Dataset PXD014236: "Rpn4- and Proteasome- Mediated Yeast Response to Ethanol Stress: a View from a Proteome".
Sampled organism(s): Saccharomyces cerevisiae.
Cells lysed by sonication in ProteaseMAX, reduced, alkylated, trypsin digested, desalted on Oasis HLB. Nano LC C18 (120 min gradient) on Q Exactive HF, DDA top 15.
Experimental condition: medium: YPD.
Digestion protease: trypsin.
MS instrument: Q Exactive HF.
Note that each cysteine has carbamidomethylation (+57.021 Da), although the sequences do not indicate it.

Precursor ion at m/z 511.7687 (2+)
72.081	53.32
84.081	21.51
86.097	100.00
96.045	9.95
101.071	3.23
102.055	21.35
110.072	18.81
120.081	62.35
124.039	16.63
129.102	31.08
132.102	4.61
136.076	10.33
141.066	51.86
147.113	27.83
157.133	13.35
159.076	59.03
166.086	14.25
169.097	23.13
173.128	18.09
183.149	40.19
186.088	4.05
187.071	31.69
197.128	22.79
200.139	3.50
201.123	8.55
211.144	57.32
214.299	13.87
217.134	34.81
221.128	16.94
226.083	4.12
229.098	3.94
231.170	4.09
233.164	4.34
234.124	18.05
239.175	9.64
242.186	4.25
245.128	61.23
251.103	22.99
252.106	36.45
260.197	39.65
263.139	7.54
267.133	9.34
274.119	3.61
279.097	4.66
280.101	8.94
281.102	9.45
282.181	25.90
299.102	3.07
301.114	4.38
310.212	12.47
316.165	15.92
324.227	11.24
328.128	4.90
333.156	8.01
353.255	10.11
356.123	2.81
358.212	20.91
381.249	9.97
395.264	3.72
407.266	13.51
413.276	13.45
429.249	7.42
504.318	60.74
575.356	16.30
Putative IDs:
* GENFAPFLK [99%]
Modified residues: none; Formula: C49H71N11O13; Calculated monoisotopic mass: 1021.5233 Da; Precursor error: -0.4 ppm; Bonds covered: 7 of 8; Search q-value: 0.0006; Source protein: Importin subunit beta-4 (KAP123, P40069); Location: 606-614; Neutral mass: 1021.523 Da
Peak annotations:
72.081	53.32 [unassigned]
84.081	21.51 [Imm-K-NH3]
86.097	100.00 [Imm-L/I]
96.045	9.95 [unassigned]
101.071	3.23 [unassigned]
102.055	21.35 [Imm-E]
110.072	18.81 [unassigned]
120.081	62.35 [Imm-F]
124.039	16.63 [unassigned]
129.102	31.08 [y1-H2O]
132.102	4.61 [unassigned]
136.076	10.33 [unassigned]
141.066	51.86 [unassigned]
147.113	27.83 [y1]
157.133	13.35 [unassigned]
159.076	59.03 [a2]
166.086	14.25 [unassigned]
169.097	23.13 [unassigned]
173.128	18.09 [unassigned]
183.149	40.19 [unassigned]
186.088	4.05 [unassigned]
187.071	31.69 [b2]
197.128	22.79 [unassigned]
200.139	3.50 [unassigned]
201.123	8.55 [unassigned]
211.144	57.32 [unassigned]
214.299	13.87 [unassigned]
217.134	34.81 [unassigned]
221.128	16.94 [unassigned]
226.083	4.12 [unassigned]
229.098	3.94 [unassigned]
231.170	4.09 [unassigned]
233.164	4.34 [unassigned]
234.124	18.05 [unassigned]
239.175	9.64 [unassigned]
242.186	4.25 [y2-H2O]
245.128	61.23 [unassigned]
251.103	22.99 [unassigned]
252.106	36.45 [unassigned]
260.197	39.65 [y2]
263.139	7.54 [unassigned]
267.133	9.34 [unassigned]
274.119	3.61 [unassigned]
279.097	4.66 [unassigned]
280.101	8.94 [unassigned]
281.102	9.45 [unassigned]
282.181	25.90 [unassigned]
299.102	3.07 [unassigned]
301.114	4.38 [b3]
310.212	12.47 [unassigned]
316.165	15.92 [int FAP]
324.227	11.24 [unassigned]
328.128	4.90 [unassigned]
333.156	8.01 [int NFA]
353.255	10.11 [unassigned]
356.123	2.81 [unassigned]
358.212	20.91 [int PFL]
381.249	9.97 [unassigned]
395.264	3.72 [unassigned]
407.266	13.51 [y3]
413.276	13.45 [unassigned]
429.249	7.42 [int APFL]
504.318	60.74 [y4]
575.356	16.30 [y5]